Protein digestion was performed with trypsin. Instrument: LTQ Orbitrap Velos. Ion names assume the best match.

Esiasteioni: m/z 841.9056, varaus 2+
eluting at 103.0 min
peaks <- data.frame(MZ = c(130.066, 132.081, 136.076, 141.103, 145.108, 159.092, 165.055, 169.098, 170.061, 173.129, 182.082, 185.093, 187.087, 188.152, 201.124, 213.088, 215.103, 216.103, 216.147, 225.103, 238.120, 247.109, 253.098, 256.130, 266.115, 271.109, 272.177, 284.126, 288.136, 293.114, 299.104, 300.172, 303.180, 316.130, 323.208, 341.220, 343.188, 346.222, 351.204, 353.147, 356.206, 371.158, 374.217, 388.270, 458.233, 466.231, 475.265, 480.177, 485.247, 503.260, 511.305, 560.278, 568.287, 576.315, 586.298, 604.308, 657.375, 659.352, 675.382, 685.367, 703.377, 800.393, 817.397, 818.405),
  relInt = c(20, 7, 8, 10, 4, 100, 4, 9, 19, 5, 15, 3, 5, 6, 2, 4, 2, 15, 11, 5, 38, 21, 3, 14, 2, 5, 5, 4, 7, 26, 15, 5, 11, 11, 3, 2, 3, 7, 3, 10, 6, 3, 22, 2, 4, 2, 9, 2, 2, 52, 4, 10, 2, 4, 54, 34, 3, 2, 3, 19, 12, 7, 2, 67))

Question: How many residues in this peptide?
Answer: Its length is 14 residues.

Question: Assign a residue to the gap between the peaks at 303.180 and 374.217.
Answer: The interval measures 71.037 and matches alanine (A), residue mass 71.037.

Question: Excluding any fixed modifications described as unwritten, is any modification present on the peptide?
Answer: Yes, report an iTRAQ 4-plex tag on the N-terminus.

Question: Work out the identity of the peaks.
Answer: y_1 = 182.082, b_1 = 216.147, b_2 = 303.180, b_3 = 374.217, b_4 = 503.260, b_5 = 604.308, b_6 = 703.377, b_7 = 818.405, y_2-18 = 293.114, b_3-18 = 356.206, b_4-18 = 485.247, b_5-18 = 586.298, b_6-18 = 685.367, b_7-18 = 800.393, a_1 = 188.152, a_3 = 346.222, a_4 = 475.265, a_5 = 576.315, a_6 = 675.382, internal PA-28 = 141.103, internal PA = 169.098, internal TV-28 = 173.129, internal DP-28 = 185.093, internal TV = 201.124, internal DP = 213.088, internal VD = 215.103, internal PAS-18 = 238.120, internal PAS = 256.130, internal LW-28 = 272.177, internal DPA = 284.126, internal WE-28 = 288.136, internal LW = 300.172, internal WE = 316.130, internal DPAS = 371.158, immonium Y = 136.076, immonium W = 159.092, cleaved tag = 145.108

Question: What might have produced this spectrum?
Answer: {"[iTRAQ4plex]-ASAETVDPASLWEY": "99%"}

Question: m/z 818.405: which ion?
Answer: The ion b_7 accounts for m/z 818.405: the first 7 residues (ASAETVD), charge 1+.

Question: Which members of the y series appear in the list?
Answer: y1.

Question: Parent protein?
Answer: Fascin (FSCN1, Q16658), residues 480 to 493.